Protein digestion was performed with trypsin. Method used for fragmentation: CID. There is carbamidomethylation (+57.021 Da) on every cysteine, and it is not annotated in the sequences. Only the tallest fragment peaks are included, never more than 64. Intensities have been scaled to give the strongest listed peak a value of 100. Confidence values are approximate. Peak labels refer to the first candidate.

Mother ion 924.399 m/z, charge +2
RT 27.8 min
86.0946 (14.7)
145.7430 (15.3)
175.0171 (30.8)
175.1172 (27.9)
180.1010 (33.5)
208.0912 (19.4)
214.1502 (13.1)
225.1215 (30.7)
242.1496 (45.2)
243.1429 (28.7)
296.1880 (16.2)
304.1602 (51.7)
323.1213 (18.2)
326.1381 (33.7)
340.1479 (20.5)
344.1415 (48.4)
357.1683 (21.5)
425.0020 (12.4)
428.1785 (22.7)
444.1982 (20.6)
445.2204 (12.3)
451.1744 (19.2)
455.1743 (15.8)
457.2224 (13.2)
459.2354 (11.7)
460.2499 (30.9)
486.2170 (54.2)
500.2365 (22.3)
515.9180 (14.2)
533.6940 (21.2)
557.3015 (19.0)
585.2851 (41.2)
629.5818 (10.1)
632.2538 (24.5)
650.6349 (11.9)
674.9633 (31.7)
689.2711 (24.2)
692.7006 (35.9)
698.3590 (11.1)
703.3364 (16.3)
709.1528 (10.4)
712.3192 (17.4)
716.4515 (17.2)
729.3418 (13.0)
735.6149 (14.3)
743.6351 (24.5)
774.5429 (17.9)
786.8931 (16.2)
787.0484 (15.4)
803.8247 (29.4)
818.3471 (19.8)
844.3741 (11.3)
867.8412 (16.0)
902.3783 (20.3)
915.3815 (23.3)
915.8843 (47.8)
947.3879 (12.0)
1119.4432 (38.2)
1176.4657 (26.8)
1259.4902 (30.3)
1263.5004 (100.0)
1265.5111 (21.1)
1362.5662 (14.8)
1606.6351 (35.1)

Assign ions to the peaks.
86.0946 -> immonium L/I | 175.1172 -> y1 | 214.1502 -> a2 | 225.1215 -> b2-NH3 | 242.1496 -> b2 | 304.1602 -> y2 | 340.1479 -> b3-NH3 | 344.1415 -> internal-DEV | 357.1683 -> b3 | 460.2499 -> y4 | 486.2170 -> b4 | 585.2851 -> b5 | 632.2538 -> y12^2 | 703.3364 -> y6 | 712.3192 -> b7-NH3 | 729.3418 -> b7 | 803.8247 -> y15^2 | 818.3471 -> y7 | 844.3741 -> b8 | 867.8412 -> y16^2 | 915.3815 -> precursor-H2O^2 | 915.8843 -> precursor-NH3^2 | 947.3879 -> y8 | 1119.4432 -> y10 | 1176.4657 -> y11 | 1259.4902 -> b12 | 1263.5004 -> y12 | 1362.5662 -> y13 | 1606.6351 -> y15

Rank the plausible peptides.
LQDEVSGN(deam)GEDNEGVER
How sure: 0.98

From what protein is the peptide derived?
SDR family oxidoreductase (yusZ4, I3R2E7), residues 187 to 203.

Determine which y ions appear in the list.
y1, y2, y4, y6, y7, y8, y10, y11, y12, y13, y15 and y16.